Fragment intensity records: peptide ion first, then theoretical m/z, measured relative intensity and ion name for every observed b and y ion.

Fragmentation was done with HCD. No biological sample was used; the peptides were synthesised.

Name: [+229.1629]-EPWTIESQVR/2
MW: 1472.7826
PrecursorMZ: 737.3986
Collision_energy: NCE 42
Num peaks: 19
175.119 56 y1
274.187 9 y2
359.213 100 b1
402.246 5 y3
456.266 9 b2
489.278 38 y4
558.296 1 y9++
618.321 8 y5
642.345 11 b3
731.405 9 y6
743.393 21 b4
832.452 13 y7
856.477 5 b5
985.519 4 b6
1018.532 6 y8
1072.551 4 b7
1115.584 27 y9
1200.610 1 b8
1299.678 2 b9

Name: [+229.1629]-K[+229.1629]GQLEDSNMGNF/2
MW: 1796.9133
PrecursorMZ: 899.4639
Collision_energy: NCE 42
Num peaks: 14
166.086 9 y1
280.129 5 y2
565.335 100 b6++
587.428 16 b1
608.851 19 b7++
644.450 7 b2
665.872 28 b8++
759.903 2 b10++
772.508 14 b3
885.592 4 b4
1014.635 4 b5
1129.662 11 b6
1216.694 1 b7
1330.737 4 b8

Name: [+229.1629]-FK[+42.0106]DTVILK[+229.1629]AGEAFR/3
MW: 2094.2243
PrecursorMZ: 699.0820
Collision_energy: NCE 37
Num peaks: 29
175.119 62 y1
322.187 7 y2
377.239 24 b1
382.213 11 b4++
393.224 50 y3
504.295 5 y7++
547.344 19 b2
560.837 19 y8++
579.289 22 y5
617.379 24 y9++
650.326 33 y6
662.371 83 b3
666.914 7 y10++
717.438 100 y11++
723.460 49 b8++
758.979 20 b9++
763.419 36 b4
774.951 15 y12++
787.490 11 b10++
852.011 52 b11++
860.004 37 y13++
862.487 44 b5
887.529 32 b12++
961.064 35 b13++
975.571 23 b6
1007.584 18 y7
1088.655 12 b7
1120.668 16 y8
1233.752 11 y9

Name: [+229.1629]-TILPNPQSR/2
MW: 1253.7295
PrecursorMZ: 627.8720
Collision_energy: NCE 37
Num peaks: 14
175.119 32 y1
262.151 7 y2
331.218 53 b1
390.210 1 y3
444.302 67 b2
487.262 22 y4
557.386 100 b3
601.305 4 y5
654.439 4 b4
698.358 79 y6
768.482 64 b5
811.442 37 y7
924.526 36 y8
993.593 5 b7

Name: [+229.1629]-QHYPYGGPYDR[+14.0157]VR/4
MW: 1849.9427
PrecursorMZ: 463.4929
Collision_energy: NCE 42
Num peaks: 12
175.119 27 y1
222.656 13 y3++
248.147 13 b2++
274.187 4 y2
358.229 100 b1
410.227 3 y6++
438.738 7 y7++
444.304 6 y3
495.288 73 b2
548.780 25 y9++
597.307 13 y10++
658.351 5 b3

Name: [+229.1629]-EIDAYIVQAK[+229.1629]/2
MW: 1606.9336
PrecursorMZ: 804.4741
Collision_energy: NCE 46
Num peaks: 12
359.213 56 b1
376.276 15 y1
447.313 13 y2
472.297 12 b2
575.371 6 y3
587.324 100 b3
658.361 48 b4
674.440 5 y4
787.524 2 y5
821.424 28 b5
934.508 6 b6
1033.577 1 b7

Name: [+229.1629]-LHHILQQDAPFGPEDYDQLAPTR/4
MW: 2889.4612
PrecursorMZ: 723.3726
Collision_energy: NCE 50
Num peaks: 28
175.119 31 y1
187.113 1 y3++
276.167 4 y2
309.190 60 b3++
343.254 38 b1
365.732 29 b4++
373.219 27 y3
422.274 12 b5++
444.257 27 y4
480.313 100 b2
486.303 13 b6++
550.332 4 b7++
557.341 13 y5
607.846 16 b8++
617.372 69 b3
643.364 3 b9++
685.399 14 y6
730.456 25 b4
800.426 6 y7
843.540 11 b5
872.441 2 b21+++
963.489 4 y8
964.497 2 b15++
971.599 4 b6
1078.516 2 y9
1099.657 1 b7
1207.559 1 y10
1214.684 4 b8

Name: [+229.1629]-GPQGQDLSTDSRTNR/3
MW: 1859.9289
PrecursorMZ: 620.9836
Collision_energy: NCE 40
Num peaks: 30
175.119 27 y1
273.659 2 y4++
287.192 25 b1
289.162 5 y2
317.175 100 y5++
374.688 3 y6++
384.244 4 b2
390.210 15 y3
425.212 2 y7++
468.728 4 y8++
512.303 38 b3
525.270 43 y9++
569.324 20 b4
582.784 2 y10++
633.343 13 y5
646.813 1 y11++
675.324 6 y12++
697.383 10 b5
736.371 2 b12++
739.353 2 y13++
748.370 2 y6
787.880 9 y14++
812.410 74 b6
843.916 11 b14++
849.417 3 y7
925.494 4 b7
936.449 3 y8
1012.526 3 b8
1049.533 4 y9
1228.601 14 b10

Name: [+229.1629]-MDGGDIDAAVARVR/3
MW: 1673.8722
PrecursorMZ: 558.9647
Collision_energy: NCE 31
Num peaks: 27
175.119 26 y1
251.166 1 y4++
274.187 3 y2
300.701 3 y5++
336.219 3 y6++
361.211 3 b1
371.738 100 y7++
429.251 4 y8++
430.288 1 y3
476.238 11 b2
485.793 47 y9++
501.326 6 y4
533.259 1 b3
543.307 2 y10++
590.281 3 b4
600.328 15 y12++
657.842 5 y13++
671.431 3 y6
701.353 8 b12++
705.307 37 b5
742.468 3 y7
750.888 7 b13++
818.392 2 b6
857.495 1 y8
933.419 19 b7
1004.456 1 b8
1075.493 2 b9

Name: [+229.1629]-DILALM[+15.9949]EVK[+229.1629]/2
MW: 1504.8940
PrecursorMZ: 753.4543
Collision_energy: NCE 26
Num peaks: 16
345.197 75 b1
376.276 88 y1
458.281 88 b2
475.344 62 y2
571.365 100 b3
604.387 38 y3
642.402 88 b4
751.422 38 y4
755.486 75 b5
864.506 38 y5
902.522 25 b6
935.543 50 y6
1031.564 25 b7
1048.627 38 y7
1130.633 25 b8
1161.711 12 y8

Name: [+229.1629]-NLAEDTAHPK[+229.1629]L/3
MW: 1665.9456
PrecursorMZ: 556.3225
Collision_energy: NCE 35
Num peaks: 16
293.710 6 y3++
344.213 3 b1
362.239 11 y4++
448.282 4 y6++
457.297 5 b2
489.360 9 y2
505.795 1 y7++
528.334 9 b3
541.277 8 b8++
586.413 100 y3
657.377 7 b4
723.471 4 y4
772.404 19 b5
873.452 15 b6
944.489 31 b7
1081.548 2 b8